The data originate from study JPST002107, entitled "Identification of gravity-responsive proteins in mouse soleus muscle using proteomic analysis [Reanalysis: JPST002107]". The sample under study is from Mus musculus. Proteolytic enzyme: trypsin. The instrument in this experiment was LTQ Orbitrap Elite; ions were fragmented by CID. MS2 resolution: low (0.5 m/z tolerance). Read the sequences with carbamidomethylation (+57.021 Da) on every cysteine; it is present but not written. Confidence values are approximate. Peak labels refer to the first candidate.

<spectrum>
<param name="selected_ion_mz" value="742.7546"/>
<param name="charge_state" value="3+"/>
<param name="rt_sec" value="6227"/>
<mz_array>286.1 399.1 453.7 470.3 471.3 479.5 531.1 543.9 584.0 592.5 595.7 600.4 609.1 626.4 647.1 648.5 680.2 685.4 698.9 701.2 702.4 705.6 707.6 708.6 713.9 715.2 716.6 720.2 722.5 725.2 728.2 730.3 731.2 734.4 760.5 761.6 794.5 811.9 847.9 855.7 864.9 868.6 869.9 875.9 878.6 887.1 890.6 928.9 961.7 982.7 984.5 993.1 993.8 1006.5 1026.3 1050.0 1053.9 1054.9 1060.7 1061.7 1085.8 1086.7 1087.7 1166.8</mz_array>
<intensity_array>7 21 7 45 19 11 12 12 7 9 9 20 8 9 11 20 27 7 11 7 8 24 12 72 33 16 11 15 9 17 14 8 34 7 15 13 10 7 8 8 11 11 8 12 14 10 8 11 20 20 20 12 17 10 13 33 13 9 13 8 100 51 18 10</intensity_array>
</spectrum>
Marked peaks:
y18++ 1050.0
b12++ 680.2
y6 705.6
y8 982.7
b8 961.7
y9 1053.9
b9 1060.7
y17++ 993.1
b9++ 531.1
y15++ 864.9
y7 868.6
y4 479.5
y16++ 928.9
y10 1166.8
y5 592.5
y9 M+1 1054.9
b9 M+1 1061.7
y10++ 584.0
ID: KLEQDTVFVLANYILFKGK [confident]
Formula: C106H168N24O28
Calculated monoisotopic mass: 2225.2460 Da
Matched intensity: 24%
Cleavages seen: 12 of 18
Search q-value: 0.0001
Neutral mass: 2225.242 Da
Stretches of unproven order: D5-F8, F16-K19